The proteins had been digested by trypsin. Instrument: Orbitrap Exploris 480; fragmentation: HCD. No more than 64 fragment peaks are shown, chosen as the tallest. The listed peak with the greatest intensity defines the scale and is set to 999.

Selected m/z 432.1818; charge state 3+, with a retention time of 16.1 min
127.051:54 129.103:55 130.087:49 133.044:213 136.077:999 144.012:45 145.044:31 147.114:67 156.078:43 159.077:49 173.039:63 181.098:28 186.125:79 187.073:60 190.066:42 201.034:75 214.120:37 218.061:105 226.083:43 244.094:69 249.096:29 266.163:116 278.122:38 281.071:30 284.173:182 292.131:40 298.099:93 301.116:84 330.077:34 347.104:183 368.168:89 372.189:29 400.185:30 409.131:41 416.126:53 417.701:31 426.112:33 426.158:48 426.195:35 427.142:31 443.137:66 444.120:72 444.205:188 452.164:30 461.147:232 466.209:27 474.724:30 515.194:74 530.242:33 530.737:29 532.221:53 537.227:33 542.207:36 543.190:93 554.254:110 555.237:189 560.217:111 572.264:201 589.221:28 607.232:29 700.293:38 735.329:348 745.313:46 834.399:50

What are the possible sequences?
C(+57.02)GENVYQC(+57.02)HK (very high)

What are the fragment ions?
147.114 → y1
284.173 → y2
444.205 → y3
572.264 → y4
735.329 → y5
368.168 → y5^2
834.399 → y6
417.701 → y6^2
474.724 → y7^2
218.061 → b2
347.104 → b3
461.147 → b4
560.217 → b5
129.103 → y1-18
130.087 → y1-17
266.163 → y2-18
426.195 → y3-18
554.254 → y4-18
555.237 → y4-17
278.122 → y4-17^2
466.209 → y7-17^2
530.242 → y8-18^2
530.737 → y8-17^2
443.137 → b4-18
444.120 → b4-17
542.207 → b5-18
543.190 → b5-17
133.044 → a1
190.066 → a2
532.221 → a5
159.077 → int GE-28
186.125 → int NV-28
187.073 → int GE
214.120 → int NV
226.083 → int EN-18
244.094 → int EN
292.131 → int YQ
298.099 → int C(+57.02)H
301.116 → int GEN
400.185 → int GENV
426.158 → int QC(+57.02)H
452.164 → int YQC(+57.02)
589.221 → int YQC(+57.02)H
136.077 → imm. Y